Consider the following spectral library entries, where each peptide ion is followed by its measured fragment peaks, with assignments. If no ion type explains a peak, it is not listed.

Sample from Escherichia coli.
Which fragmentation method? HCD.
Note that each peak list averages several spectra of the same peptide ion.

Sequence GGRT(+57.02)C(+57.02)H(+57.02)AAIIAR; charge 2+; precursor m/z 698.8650
661.35 : 100 [y11-18^2]
670.35 : 60 [y11^2]
175.12 : 16 [y1]
968.51 : 7 [y8]
110.07 : 5 [immonium H]
614.40 : 4 [y6]
808.48 : 3 [y7]
271.15 : 3 [b3]
359.24 : 3 [y3]
246.16 : 3 [y2]
112.09 : 3 [immonium R-17]
543.36 : 3 [y5]
Reliability: high, 99%

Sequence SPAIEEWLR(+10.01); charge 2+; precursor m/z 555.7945
185.13 : 100 [y1]
157.10 : 60 [a2]
185.09 : 58 [b2]
742.37 : 40 [y5]
159.09 : 39 [immonium W]
256.13 : 35 [b3]
855.46 : 31 [y6]
169.10 : 29 [internal PA]
141.10 : 25 [internal PA-28]
484.29 : 24 [y3]
613.33 : 24 [y4]
102.06 : 16 [immonium E]
238.12 : 11 [b3-18]
Reliability: high, 99%